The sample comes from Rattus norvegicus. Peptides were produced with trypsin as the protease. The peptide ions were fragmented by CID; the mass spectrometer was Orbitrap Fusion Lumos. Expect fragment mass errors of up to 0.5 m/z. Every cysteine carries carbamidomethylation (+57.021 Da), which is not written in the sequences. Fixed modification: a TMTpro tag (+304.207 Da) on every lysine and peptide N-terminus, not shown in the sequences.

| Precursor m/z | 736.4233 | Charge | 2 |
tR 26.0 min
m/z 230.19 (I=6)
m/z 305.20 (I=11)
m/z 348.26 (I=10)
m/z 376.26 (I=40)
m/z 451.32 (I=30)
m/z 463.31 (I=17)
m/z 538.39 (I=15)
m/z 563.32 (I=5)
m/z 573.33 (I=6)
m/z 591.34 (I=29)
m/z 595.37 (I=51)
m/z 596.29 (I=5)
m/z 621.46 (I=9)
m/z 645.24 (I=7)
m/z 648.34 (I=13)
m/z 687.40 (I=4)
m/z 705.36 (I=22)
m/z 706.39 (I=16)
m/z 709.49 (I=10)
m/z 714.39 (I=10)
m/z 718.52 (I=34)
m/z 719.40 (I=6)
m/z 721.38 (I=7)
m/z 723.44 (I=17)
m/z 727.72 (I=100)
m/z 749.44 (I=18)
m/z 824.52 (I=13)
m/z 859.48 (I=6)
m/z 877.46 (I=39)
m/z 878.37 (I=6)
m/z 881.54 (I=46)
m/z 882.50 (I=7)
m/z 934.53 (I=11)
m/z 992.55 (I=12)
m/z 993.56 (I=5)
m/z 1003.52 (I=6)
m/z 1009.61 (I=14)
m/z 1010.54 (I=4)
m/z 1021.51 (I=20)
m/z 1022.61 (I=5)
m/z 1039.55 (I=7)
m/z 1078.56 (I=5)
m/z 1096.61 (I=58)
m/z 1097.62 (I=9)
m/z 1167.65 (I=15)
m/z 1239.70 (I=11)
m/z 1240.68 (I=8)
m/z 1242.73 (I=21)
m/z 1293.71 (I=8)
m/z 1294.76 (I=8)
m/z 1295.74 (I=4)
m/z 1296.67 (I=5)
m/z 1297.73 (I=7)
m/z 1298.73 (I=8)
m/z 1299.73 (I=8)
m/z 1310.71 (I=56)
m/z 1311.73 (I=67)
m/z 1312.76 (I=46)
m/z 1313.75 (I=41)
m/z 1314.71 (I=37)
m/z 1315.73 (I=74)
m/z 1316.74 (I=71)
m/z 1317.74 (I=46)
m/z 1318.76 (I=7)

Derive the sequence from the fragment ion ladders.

Precursor (2+) at m/z 736.4233: neutral mass 1470.832 Da.

y series | from C-terminus | start H2O + H+ (19.018):
y1 451.32: +432.30 = K(+304.21)
y2 538.39: +87.07 = S
y3 595.37: +56.98 = G
y4 723.44: +128.07 = Q
y5 824.52: +101.08 = T
y6 881.54: +57.02 = G
y7 1009.61: +128.07 = Q
y8 1096.61: +87.00 = S
How far from the last y ion to MH+? 375.23 = A with the terminal +304.21

We read the b series from the N-terminus, starting from a proton (1.007):
b1 376.26: +375.25 = A with the terminal +304.21
b2 463.31: +87.05 = S
b3 591.34: +128.03 = Q
b4 648.34: +57.00 = G
b5 749.44: +101.10 = T
b6 877.46: +128.02 = Q
b7 934.53: +57.07 = G
b8 1021.51: +86.98 = S
Step from the final b ion to the whole peptide (MH+ - H2O): 432.32 = K(+304.21)

The matched sequence, ASQGTQGSK, has a theoretical mass of 1470.829 Da.

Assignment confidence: firm, 99%
What each peak is:
y(1)	451.32
y(2)	538.39
y(3)	595.37
y(4)	723.44
y(5)	824.52
y(6)	881.54
y(7)	1009.61
y(8)	1096.61
b(1)	376.26
b(2)	463.31
b(3)	591.34
b(4)	648.34
b(5)	749.44
b(6)	877.46
b(7)	934.53
b(8)	1021.51
y(4)-H2O	705.36
y(7)-NH3	992.55
y(8)-H2O	1078.56
b(3)-H2O	573.33
b(6)-H2O	859.48
b(8)-H2O	1003.52
a(1)	348.26
a(3)	563.32
a(5)	721.38
prec-H2O++	727.72
y(3) isotope	596.29
b(6) isotope	878.37
y(6) isotope	882.50
y(7) isotope	1010.54
b(8) isotope	1022.61
y(8) isotope	1097.62